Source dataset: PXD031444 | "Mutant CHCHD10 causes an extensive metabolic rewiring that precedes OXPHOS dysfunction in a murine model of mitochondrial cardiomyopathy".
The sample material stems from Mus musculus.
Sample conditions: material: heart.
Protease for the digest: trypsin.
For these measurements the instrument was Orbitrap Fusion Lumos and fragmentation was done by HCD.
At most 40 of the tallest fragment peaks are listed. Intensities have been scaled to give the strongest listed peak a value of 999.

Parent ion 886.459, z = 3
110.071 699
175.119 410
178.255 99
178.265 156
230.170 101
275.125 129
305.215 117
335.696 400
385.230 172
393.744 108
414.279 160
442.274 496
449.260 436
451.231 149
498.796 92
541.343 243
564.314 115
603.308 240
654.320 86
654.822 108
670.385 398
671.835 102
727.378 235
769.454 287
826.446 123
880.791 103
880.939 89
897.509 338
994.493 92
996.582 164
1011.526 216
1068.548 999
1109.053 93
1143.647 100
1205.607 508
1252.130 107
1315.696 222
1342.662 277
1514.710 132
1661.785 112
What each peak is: y1 175.119, y3 451.231, y4 564.314, y5 727.378, y6 826.446, y8 1011.526, y9 1068.548, y10 1205.607, y10++ 603.308, y11 1342.662, y11++ 671.835, y13 1514.710, y14 1661.785, y17++ 994.493, b1 442.274, b2 541.343, b3 670.385, b3++ 335.696, b4 769.454, b4++ 385.230, b5 897.509, b5++ 449.260, b6 996.582, b6++ 498.796, b7 1143.647, b9 1315.696, b13++ 880.939, a1 414.279, HH internal 275.125, immonium H 110.071, whole tag 305.215
Best hit: (tmtpro)-HVEVQVFGDHHGNAVYLFER
Match probability: 99%
Chemical formula: C115[13C]7H178N32[15N]2O33; Theoretical neutral mass: 2656.3471 Da; Bonds covered: 17 of 19; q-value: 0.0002; Protein: Methylcrotonoyl-CoA carboxylase subunit alpha, mitochondrial (Mccc1, Q99MR8); Protein positions: 251-270; Organism: Mus musculus; Order not shown by the fragments: G8-D9, F18-E19